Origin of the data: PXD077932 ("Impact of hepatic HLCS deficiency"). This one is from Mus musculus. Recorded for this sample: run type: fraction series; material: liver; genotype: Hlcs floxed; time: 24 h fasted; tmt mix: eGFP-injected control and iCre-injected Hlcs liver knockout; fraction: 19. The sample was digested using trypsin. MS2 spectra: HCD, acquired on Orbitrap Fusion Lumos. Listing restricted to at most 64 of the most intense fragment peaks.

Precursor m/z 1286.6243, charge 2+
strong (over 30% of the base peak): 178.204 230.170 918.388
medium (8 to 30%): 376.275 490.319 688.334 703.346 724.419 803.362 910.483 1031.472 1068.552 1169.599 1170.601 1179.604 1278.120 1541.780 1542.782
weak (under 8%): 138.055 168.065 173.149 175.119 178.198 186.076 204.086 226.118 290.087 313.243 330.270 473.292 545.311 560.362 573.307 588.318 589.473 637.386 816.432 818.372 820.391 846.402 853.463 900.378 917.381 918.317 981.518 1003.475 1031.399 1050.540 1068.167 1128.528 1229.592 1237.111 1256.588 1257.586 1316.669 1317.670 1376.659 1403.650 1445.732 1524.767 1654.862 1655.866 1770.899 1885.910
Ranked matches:
* [TMT6plex]-DK[Succinyl]DDDLPQFTSAGESFNK[TMT6plex]: strong
Modifications: a TMT 6/10/11-plex tag on the N-terminus, succinylation on K2 and a TMT 6/10/11-plex tag on K18 | Elemental formula: C106[13C]8H172N24[15N]2O41 | Precursor mass error: -1.6 ppm | Protein: Cytosol aminopeptidase (Lap3, Q9CPY7) | Taxon: Mus musculus | Residues whose order the peaks leave open: D1-K2
Interpreted peaks: 376.275 y1, 490.319 y2, 637.386 y3, 724.419 y4, 853.463 y5, 910.483 y6, 981.518 y7, 1068.552 y8, 1169.599 y9, 1316.669 y10, 1541.780 y12, 1654.862 y13, 573.307 b2, 688.334 b3, 803.362 b4, 918.388 b5, 1031.472 b6, 1128.528 b7, 1256.588 b8, 1403.650 b9, 473.292 y2-NH3, 1050.540 y8-H2O, 900.378 b5-H2O, 545.311 a2, 1003.475 a6, 1278.120 parent-NH3++, 226.118 int. PQ, 230.170 intact tag, 1170.601 y9 isotope, 1257.586 b8 isotope, 1317.670 y10 isotope, 1542.782 y12 isotope